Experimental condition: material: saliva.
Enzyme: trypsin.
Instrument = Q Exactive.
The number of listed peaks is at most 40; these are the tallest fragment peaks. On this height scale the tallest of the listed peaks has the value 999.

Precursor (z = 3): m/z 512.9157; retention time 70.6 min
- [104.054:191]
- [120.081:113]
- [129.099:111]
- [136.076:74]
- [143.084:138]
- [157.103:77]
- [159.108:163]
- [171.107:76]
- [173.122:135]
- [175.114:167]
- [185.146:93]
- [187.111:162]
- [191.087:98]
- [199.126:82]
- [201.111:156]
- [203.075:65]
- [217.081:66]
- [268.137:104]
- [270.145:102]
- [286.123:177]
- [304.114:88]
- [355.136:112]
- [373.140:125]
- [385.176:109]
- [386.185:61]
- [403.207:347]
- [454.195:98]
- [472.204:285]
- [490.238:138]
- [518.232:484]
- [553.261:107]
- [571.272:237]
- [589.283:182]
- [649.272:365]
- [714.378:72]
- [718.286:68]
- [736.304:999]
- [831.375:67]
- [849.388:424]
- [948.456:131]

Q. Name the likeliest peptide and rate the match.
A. {"VSDTSVVLSMDNNR": 0.99}

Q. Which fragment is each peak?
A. 403.207 y3, 518.232 y4, 649.272 y5, 736.304 y6, 849.388 y7, 948.456 y8, 589.283 b6, 831.375 y7-H2O, 385.176 b4-H2O, 472.204 b5-H2O, 571.272 b6-H2O, 217.081 internal DT, 304.114 internal SDT, 104.054 immonium M

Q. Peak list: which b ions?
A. b6.

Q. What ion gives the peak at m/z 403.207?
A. That's y3 at m/z 403.207, in other words the last 3 residues (NNR), charge 1+.

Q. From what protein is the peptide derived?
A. Keratin, type II cytoskeletal 5 (KRT5, P13647), residues 318 to 331 (shared; other genes: 1).

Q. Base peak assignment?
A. You are looking at y6 at m/z 736.304, which corresponds to the last 6 residues (SMDNNR), charge 1+.